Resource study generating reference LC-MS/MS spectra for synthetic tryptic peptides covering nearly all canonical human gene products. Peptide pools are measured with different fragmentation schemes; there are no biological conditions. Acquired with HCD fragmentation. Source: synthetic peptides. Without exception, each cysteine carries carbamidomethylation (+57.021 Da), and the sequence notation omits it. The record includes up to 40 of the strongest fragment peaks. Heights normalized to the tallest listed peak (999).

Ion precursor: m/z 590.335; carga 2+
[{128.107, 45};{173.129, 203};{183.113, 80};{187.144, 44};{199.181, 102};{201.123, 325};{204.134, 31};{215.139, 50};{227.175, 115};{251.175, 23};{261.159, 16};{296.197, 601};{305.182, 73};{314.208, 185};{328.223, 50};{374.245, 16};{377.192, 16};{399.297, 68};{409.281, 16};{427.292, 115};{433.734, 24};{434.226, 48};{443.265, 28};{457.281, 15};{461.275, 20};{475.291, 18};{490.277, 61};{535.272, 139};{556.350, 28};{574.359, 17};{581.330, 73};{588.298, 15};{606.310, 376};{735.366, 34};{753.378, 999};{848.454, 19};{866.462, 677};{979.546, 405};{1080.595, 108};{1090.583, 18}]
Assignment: VTILFATETGK
Estimated probability: 0.99
Intensity explained: 97% | Measured neutral mass: 1178.655 Da
Peak labels: {"204.13": "y2", "305.18": "y3", "434.23": "y4", "535.27": "y5", "606.31": "y6", "753.38": "y7", "377.19": "y7^2+", "866.46": "y8", "433.73": "y8^2+", "979.55": "y9", "490.28": "y9^2+", "1080.60": "y10", "201.12": "b2", "314.21": "b3", "427.29": "b4", "574.36": "b5", "588.30": "y6-H2O", "735.37": "y7-H2O", "848.45": "y8-H2O", "183.11": "b2-H2O", "296.20": "b3-H2O", "409.28": "b4-H2O", "556.35": "b5-H2O", "173.13": "a2", "399.30": "a4", "581.33": "prec-H2O^2+", "187.14": "int(TI-CO)", "199.18": "int(IL-CO)", "215.14": "int(TI)", "227.18": "int(IL)", "261.16": "int(LF)", "328.22": "int(TIL)", "374.25": "int(ILF)", "475.29": "int(TILF)"}